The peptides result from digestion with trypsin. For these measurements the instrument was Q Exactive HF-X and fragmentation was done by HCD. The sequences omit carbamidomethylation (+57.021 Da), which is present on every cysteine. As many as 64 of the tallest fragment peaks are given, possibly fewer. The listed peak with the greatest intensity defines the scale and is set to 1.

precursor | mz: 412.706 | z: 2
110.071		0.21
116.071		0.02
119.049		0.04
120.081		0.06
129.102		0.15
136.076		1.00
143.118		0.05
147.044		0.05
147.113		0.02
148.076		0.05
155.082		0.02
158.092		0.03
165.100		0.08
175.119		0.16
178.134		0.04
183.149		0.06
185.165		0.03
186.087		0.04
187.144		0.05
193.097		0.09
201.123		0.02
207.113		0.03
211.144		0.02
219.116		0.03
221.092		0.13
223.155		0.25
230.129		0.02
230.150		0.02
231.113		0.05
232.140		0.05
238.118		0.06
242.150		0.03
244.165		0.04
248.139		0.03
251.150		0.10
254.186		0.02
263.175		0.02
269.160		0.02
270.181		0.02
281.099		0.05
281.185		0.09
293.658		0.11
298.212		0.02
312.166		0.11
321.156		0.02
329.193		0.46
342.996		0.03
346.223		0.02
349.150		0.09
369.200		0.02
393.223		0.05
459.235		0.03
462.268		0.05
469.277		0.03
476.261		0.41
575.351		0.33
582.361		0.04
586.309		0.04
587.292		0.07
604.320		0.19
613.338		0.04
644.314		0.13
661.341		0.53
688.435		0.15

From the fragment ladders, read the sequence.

Precursor m/z 412.706, charge 2+, neutral mass 823.397 Da.

Beginning at water plus a proton (19.018), read the y ions from the C-terminus:
y1 175.119: +156.101 = R
y2 232.140: +57.021 = G
y3 329.193: +97.053 = P
y4 476.261: +147.068 = F
y5 604.320: +128.059 = Q
y6 661.341: +57.021 = G
Gap from the last y ion to MH+: 163.06 = Y

b ladder, read from the N-terminal end, beginning with a proton (1.007):
b2 221.092: +220.085 = perhaps G + Y (order unknown)
b3 349.150: +128.058 = Q

Record: peptide YGQFPGR, matched; mass 823.398 Da, calculated.

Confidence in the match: 0.99
Peaks accounted for: 120.081 imm. F | 136.076 imm. Y | 155.082 int(PG) | 158.092 y1-NH3+ | 175.119 y1+ | 186.087 int(GQ) | 193.097 a2+ | 221.092 b2+ | 232.140 y2+ | 312.166 y3-NH3+ | 321.156 a3+ | 329.193 y3+ | 349.150 b3+ | 459.235 y4-NH3+ | 476.261 y4+ | 587.292 y5-NH3+ | 604.320 y5+ | 644.314 y6-NH3+ | 661.341 y6+